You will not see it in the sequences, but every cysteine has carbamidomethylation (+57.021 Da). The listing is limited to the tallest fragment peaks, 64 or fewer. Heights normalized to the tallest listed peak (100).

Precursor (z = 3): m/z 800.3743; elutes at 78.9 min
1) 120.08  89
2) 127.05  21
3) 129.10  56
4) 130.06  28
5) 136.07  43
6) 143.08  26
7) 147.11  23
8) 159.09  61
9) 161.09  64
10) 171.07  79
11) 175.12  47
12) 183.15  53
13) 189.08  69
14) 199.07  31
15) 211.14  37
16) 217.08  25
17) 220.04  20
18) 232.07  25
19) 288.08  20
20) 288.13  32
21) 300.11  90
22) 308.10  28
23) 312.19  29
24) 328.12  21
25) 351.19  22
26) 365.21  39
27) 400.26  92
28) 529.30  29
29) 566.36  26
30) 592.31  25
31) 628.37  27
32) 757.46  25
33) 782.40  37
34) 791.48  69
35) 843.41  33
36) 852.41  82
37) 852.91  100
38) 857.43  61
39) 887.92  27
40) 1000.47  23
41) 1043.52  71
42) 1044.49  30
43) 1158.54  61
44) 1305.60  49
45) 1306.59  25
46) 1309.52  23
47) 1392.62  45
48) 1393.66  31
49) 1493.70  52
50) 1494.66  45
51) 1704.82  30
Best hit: TSEFCAPLTSFDWNDVEPKR - 99%
Modified residues: only the fixed ones | Monoisotopic mass: 2398.0900 Da | Precursor neutral mass: 2398.101 Da
Interpreted peaks:
| m/z | ion |
|---|---|
| 175.12 | y1 |
| 400.26 | y3 |
| 529.30 | y4 |
| 628.37 | y5 |
| 857.43 | y7 |
| 1043.52 | y8 |
| 1158.54 | y9 |
| 1305.60 | y10 |
| 1392.62 | y11 |
| 1493.70 | y12 |
| 852.41 | y14++ |
| 887.92 | y15++ |
| 189.08 | b2 |
| 843.41 | y14-H2O++ |
| 171.07 | b2-H2O |
| 300.11 | b3-H2O |
| 161.09 | a2 |
| 183.15 | PL-CO internal |
| 199.07 | SE-H2O internal |
| 211.14 | PL internal |
| 217.08 | SE internal |
| 308.10 | FC internal |
| 312.19 | PLT internal |
| 120.08 | immonium F |
| 159.09 | immonium W |
| 852.91 | y14++ iso1 |

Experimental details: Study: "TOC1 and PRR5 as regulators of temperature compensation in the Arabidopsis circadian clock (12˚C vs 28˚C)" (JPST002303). Sample source (organism): Arabidopsis thaliana. Protease for the digest: trypsin. The spectra come from Orbitrap Exploris 480, and fragmentation was by HCD.